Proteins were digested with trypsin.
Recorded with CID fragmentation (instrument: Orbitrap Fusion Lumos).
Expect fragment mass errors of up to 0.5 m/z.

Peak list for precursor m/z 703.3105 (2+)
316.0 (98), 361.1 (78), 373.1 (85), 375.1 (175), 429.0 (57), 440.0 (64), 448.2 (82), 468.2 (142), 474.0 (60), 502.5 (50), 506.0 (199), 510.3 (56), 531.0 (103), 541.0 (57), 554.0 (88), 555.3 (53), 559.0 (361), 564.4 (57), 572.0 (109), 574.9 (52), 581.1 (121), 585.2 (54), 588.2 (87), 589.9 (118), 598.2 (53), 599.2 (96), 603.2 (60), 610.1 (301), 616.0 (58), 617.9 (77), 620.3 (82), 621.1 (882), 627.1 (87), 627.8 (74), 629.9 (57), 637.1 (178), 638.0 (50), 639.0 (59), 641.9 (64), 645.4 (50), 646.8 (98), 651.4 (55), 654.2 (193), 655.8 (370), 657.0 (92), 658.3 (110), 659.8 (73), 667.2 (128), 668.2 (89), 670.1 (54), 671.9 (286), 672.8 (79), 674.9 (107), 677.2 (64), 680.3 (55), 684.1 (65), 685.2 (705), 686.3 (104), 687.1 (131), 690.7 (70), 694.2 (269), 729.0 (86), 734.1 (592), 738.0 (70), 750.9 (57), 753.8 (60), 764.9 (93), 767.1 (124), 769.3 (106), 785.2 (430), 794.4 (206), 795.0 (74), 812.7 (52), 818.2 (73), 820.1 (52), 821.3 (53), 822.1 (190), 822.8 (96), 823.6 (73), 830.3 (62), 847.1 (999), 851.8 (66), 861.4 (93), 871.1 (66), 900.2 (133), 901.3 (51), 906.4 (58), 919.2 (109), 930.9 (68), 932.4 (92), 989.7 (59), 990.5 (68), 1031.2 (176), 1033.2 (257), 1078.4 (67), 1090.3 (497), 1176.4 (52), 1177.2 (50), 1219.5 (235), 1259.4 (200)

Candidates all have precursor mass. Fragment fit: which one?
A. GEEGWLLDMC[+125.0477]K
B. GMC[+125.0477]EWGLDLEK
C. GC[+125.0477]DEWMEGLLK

Choose A, GEEGWLLDMC[+125.0477]K. Count of matched b and y ions: 18 for A, 3 for B and 7 for C.

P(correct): 99%
Peaks accounted for:
- 316.0: b3
- 373.1: b4
- 375.1: y2
- 506.0: y3
- 531.0: a5
- 541.0: b5-H2O
- 559.0: b5
- 610.1: y9²⁺
- 621.1: y4
- 654.2: b6-H2O
- 694.2: p-H2O²⁺
- 734.1: y5
- 785.2: b7
- 847.1: y6
- 900.2: b8
- 901.3: b8 isotope
- 1031.2: b9
- 1033.2: y7
- 1090.3: y8
- 1219.5: y9
- 1259.4: b10